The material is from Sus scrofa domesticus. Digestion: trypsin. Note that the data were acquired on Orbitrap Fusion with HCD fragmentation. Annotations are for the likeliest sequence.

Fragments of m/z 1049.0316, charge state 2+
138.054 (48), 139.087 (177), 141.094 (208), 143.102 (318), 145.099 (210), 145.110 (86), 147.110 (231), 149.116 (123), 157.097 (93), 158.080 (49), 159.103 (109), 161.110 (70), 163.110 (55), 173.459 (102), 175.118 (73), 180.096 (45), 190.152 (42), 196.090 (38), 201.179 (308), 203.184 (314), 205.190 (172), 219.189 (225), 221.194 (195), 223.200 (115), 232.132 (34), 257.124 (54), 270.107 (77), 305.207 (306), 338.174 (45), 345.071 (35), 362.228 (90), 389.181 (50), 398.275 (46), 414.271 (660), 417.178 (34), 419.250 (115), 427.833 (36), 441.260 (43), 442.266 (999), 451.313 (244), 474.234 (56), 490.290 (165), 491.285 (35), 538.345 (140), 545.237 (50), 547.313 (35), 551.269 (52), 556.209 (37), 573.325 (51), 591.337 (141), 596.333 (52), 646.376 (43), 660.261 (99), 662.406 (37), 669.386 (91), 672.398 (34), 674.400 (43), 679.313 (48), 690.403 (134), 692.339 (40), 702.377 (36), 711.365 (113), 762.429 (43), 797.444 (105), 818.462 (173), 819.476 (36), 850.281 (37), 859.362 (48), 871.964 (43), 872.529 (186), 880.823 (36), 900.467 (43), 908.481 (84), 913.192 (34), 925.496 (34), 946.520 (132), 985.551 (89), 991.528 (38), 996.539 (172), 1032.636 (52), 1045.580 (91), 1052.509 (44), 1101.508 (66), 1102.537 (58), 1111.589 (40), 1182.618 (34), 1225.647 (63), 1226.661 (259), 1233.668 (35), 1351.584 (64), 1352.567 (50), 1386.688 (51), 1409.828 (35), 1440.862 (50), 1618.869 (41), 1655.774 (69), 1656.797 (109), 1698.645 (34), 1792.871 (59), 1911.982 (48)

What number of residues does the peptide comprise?
Number of residues: 15.

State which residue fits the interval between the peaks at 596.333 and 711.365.
The two peaks differ by 115.032; this matches aspartate (D), residue mass 115.027.

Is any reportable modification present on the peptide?
Yes, it bears an iTRAQ 8-plex tag on the N-terminus and an iTRAQ 8-plex tag on K15.

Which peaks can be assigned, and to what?
y1+ +K(itraq8) at 451.313, y2+ +S at 538.345, y3+ +M at 669.386, y5+ +GA at 797.444, y6+ +Q at 925.496, y7+ +A at 996.539, y9+ +AD at 1182.618, y11+ +FG at 1386.688, y14+ +PGD at 1655.774, b1+ +(itraq8)-H at 442.266, b3+ +PG at 596.333, b4+ +D at 711.365, b8+ at 1101.508, b8++ at 551.269, b11++ +AQG at 679.313, y6-NH3+ at 908.481, a1+ at 414.271, AQG internal at 257.124, PGD internal at 270.107

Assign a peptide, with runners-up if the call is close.
(itraq8)-HPGDFGADAQGAMSK(itraq8)
Conf.: 0.99

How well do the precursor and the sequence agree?
A theoretical m/z of 1049.0358 puts the error at -4.0 ppm.

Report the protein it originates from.
Myoglobin (MB, P02189), residues 120 to 134 (not unique: other genes encoding it, 4).

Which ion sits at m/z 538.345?
The ion y2+ accounts for m/z 538.345: the last 2 residues (SK), charge 1+.